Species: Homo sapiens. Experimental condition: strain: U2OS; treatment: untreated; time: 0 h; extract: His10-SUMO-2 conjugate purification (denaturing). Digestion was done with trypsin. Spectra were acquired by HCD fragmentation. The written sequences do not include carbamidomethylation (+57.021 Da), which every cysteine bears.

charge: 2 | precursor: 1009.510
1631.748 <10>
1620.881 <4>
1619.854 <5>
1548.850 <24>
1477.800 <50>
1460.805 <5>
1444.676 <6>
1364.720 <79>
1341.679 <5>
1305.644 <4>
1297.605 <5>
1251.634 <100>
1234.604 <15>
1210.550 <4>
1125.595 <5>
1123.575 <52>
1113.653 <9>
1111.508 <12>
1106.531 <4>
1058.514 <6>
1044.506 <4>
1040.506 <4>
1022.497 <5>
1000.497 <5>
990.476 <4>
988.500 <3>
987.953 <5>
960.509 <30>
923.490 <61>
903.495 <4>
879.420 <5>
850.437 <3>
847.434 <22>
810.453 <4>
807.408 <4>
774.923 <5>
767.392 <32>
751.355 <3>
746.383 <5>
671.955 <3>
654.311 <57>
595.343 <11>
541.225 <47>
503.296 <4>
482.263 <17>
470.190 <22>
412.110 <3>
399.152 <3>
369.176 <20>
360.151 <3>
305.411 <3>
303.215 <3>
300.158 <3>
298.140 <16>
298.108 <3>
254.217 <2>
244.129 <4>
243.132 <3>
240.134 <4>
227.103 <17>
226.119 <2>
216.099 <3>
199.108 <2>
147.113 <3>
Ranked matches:
1. GDPEAALIQYLTNEEARK (confidence 99%)
Modifications: none
Chemical formula: C87H140N24O31
Monoisotopic mass: 2017.0116 Da
Share of listed intensity explained: 83%
Source protein: RNA-binding protein 27 (RBM27, Q9P2N5)
Observed mass: 2017.005 Da
Residues whose order the peaks leave open: G1-D2, P3-E4, N13-E14, E15-A16
Identified fragments:
ion	m/z
y1	147.113
int. PE-CO	199.108
int. TN	216.099
int. PE	227.103
int. PEA	298.140
y2	303.215
int. PEAA	369.176
b4	399.152
b5	470.190
int. PEAAL	482.263
y4	503.296
b6	541.225
int. PEAALI	595.343
b7	654.311
y6	746.383
b8	767.392
y13++	774.923
y14++	810.453
y7	847.434
y16++	923.490
y8	960.509
p-H2O++	1000.497
b10-H2O	1040.506
b10	1058.514
y9	1123.575
y10-NH3	1234.604
y10	1251.634
y11	1364.720
y12	1477.800
y13	1548.850